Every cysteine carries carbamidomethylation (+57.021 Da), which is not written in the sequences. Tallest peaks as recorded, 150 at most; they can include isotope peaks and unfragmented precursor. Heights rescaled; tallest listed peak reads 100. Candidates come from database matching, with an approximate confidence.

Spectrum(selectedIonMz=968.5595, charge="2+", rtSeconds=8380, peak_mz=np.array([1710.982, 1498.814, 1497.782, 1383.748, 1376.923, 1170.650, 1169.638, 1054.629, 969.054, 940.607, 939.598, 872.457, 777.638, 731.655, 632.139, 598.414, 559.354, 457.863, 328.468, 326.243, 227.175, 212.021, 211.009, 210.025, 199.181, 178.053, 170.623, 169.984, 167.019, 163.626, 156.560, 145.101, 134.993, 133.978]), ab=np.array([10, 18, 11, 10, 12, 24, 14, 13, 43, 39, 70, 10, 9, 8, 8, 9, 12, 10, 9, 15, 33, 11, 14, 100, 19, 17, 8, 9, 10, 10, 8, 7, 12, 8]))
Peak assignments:
- y5+, 559.354
- y9+, 939.598
- y10+ +D, 1054.629
- y11+ +D, 1169.638
- y14+ +DNV, 1497.782
- b2+ +IL, 227.175
- b3+ +V, 326.243
- a2+, 199.181
- y9+ isotope, 940.607
Peptide: ILVLDNVDDPGLLGTLLR
Match confidence: 90%
Modifications: none
Chemical formula: C87H150N22O27
Calculated mass: 1935.1041 Da
Precursor mass error: +0.2 ppm
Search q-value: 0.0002
Observed mass: 1935.104 Da
Order not fixed by the main ion series: D5-V7, P10-L13, G14-R18

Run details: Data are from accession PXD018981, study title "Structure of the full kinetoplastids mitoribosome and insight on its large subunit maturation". The study covers Leishmania tarentolae and Trypanosoma cruzi cruzi. Proteins were proteolysed with trypsin. Instrument = Q Exactive.